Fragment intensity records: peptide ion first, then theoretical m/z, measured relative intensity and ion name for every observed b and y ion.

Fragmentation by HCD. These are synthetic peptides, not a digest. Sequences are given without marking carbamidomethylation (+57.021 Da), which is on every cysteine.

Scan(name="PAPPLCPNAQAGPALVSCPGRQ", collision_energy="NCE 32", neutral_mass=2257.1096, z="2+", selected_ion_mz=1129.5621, productMz=np.array([169.097,266.150,363.203,457.252,476.287,617.282,636.317,704.314,706.359,803.383,811.907,891.922,916.467,918.450,996.991,1045.517,1046.509,1081.036,1084.557,1141.578,1212.615,1340.674,1411.711,1622.807,1782.837]), relInt=np.array([3,2,1,4,1,2,4,4,1,3,1,1,1,1,3,100,2,2,3,6,4,3,1,8,1]), label=["b2","b3","b4","y4","b5","y5","b6","y6","y14++","y7","y16++","y17++","y8","b9","y19++","y20++","b10","y21++","y10","y11","y12","y13","y14","y16","y17"])

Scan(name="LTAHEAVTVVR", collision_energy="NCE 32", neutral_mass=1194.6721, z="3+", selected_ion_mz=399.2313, productMz=np.array([175.119,212.121,215.139,237.655,274.187,276.642,312.161,373.256,423.235,455.759,474.303,491.277,541.801,552.278,573.372,623.315,644.409,722.383,773.452,823.431,910.510]), relInt=np.array([44,1,7,2,42,5,2,43,7,80,100,10,15,17,31,28,66,4,84,1,8]), label=["y1","b4++","b2","y4++","y2","b5++","b6++","y3","b4","y8++","y4","y9++","y10++","b5","y5","b6","y6","b7","y7","b8","y8"])

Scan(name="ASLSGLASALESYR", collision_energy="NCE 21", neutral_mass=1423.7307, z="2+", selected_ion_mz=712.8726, productMz=np.array([159.076,175.119,272.160,338.182,359.193,416.214,425.214,448.727,505.269,529.298,533.780,554.257,577.296,600.335,633.838,667.341,677.354,687.367,738.378,758.404,825.410,871.488,896.447,1000.531,1009.531,1066.553,1087.563,1153.585,1250.626,1266.669,1353.701]), relInt=np.array([4,6,7,9,22,10,26,1,1,30,1,31,13,30,28,38,5,11,36,10,93,9,100,7,18,39,2,32,1,2,1]), label=["b2","y1","b3","y2","b4","b5","y3","y8++","y9++","b6","y10++","y4","y11++","b7","y12++","y5","y13++","b8","y6","b9","y7","b10","y8","b11","y9","y10","b12","y11","b13","y12","y13"])

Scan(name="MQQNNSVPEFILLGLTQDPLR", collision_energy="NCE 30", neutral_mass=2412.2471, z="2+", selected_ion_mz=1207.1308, productMz=np.array([175.119,260.106,288.203,385.256,388.165,500.283,502.208,616.251,628.341,703.283,729.389,802.351,842.473,899.495,899.509,1012.579,1125.663,1238.747,1385.815,1514.858,1611.911,1710.979,1798.011]), relInt=np.array([14,17,4,68,12,8,6,8,6,7,17,10,5,37,37,19,23,9,8,2,100,5,3]), label=["y1","b2","y2","y3","b3","y4","b4","b5","y5","b6","y6","b7","y7","y8","y16++","y9","y10","y11","y12","y13","y14","y15","y16"])

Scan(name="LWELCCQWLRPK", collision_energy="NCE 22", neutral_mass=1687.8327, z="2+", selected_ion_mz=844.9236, productMz=np.array([244.166,300.171,400.267,429.213,513.351,542.297,630.821,695.342,699.430,723.344,771.871,788.382,987.519,990.417,1147.550,1260.634,1289.581,1389.677,1445.682]), relInt=np.array([100,62,87,59,26,23,78,84,38,64,8,46,42,13,65,38,32,52,94]), label=["y2","b2","y3","b3","y4","b4","y9++","y10++","y5","b10++","b11++","y11++","y7","b7","y8","y9","b9","y10","b10"])

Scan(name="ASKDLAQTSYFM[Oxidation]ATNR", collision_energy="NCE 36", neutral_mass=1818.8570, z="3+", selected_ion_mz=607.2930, productMz=np.array([159.076,175.119,258.145,287.171,289.162,293.663,357.693,378.179,390.210,402.198,408.217,461.247,515.282,586.320,608.282,714.378,755.350,902.458,918.414,1005.446,1106.494]), relInt=np.array([11,24,2,2,11,3,7,11,35,20,3,100,24,37,69,15,67,10,33,20,13]), label=["b2","y1","b5++","b3","y2","b6++","b7++","y6++","y3","b4","b8++","y4","b5","b6","y5","b7","y6","b9","y7","y8","y9"])

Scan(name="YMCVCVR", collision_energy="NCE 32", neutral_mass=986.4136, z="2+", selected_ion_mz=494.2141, productMz=np.array([175.119,274.187,295.111,347.162,412.682,434.218,455.142,533.286,693.317,824.358]), relInt=np.array([13,3,9,5,5,19,5,27,100,22]), label=["y1","y2","b2","y5++","y6++","y3","b3","y4","y5","y6"])

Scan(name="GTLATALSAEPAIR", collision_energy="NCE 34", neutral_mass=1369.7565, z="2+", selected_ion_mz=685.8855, productMz=np.array([159.076,175.119,272.160,288.203,343.198,359.240,428.748,444.245,456.293,515.282,585.336,628.366,656.373,657.375,715.398,743.405,856.489,927.526,1028.573,1099.611,1212.695]), relInt=np.array([6,18,17,2,13,1,1,7,79,6,19,2,38,6,1,100,69,51,50,19,2]), label=["b2","y1","b3","y2","b4","y3","y8++","b5","y4","b6","y5","b7","y6","y13++","b8","y7","y8","y9","y10","y11","y12"])

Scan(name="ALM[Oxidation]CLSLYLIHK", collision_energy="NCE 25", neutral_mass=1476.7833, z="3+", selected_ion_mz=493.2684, productMz=np.array([147.113,185.128,284.172,510.340,573.821,647.338,673.403,692.311,786.487,873.519]), relInt=np.array([9,21,10,19,27,100,32,7,8,9]), label=["y1","b2","y2","y4","y9++","y10++","y5","b6","y6","y7"])

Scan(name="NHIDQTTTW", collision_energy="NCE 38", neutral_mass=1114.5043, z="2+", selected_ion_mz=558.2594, productMz=np.array([205.097,252.109,304.643,306.145,365.193,480.220,608.279,709.326,810.374]), relInt=np.array([77,100,2,44,48,35,27,9,3]), label=["y1","b2","b5++","y2","b3","b4","b5","b6","b7"])